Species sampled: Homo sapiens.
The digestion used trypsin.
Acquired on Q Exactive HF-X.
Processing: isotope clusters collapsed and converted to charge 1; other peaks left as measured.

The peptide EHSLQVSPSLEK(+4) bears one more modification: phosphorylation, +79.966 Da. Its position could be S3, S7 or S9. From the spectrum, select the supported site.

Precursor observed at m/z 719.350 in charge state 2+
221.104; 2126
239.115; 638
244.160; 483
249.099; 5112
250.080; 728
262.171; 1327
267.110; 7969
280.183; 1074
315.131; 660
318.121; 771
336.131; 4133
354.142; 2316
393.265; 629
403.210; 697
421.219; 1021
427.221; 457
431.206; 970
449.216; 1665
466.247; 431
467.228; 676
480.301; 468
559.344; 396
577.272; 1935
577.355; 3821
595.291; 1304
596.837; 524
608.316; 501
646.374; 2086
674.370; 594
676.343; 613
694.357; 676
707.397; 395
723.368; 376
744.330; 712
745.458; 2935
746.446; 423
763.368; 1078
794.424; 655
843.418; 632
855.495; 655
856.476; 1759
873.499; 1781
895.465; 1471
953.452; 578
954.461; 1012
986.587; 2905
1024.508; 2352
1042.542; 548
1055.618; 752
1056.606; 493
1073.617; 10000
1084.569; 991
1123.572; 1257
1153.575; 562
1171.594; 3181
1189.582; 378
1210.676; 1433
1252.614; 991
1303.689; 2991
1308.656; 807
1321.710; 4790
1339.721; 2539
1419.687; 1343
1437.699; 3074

A modification at S7 accounts for y4 at 480.301 and y5 at 577.355, whereas one at S9 does not. Compatible with b3 at 354.142, b4 at 467.228 and y9 at 1084.569: S7. Not compatible: S3. The site of modification is S7; the peptide is EHSLQVS(ph)PSLEK(+4).

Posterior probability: 0.99
What each peak is:
239.115  a2
249.099  b2-H2O
262.171  y2-H2O
267.110  b2
280.183  y2
336.131  b3-H2O
354.142  b3
393.265  y3
427.221  int(PSLE)
449.216  b4-H2O
466.247  int(HSLQ)
467.228  b4
480.301  y4
559.344  y5-H2O
577.272  b5-H2O
577.355  y5
595.291  b5
646.374  y6-H3PO4
676.343  b6-H2O
694.357  b6
763.368  b7-H3PO4
843.418  y7
873.499  y8-H3PO4
954.461  y8-NH3
986.587  y9-H3PO4
1073.617  y10-H3PO4
1084.569  y9
1153.575  y10-H2O
1171.594  y10
1189.582  b11-H3PO4
1210.676  y11-H3PO4
1308.656  y11
1437.699  precursor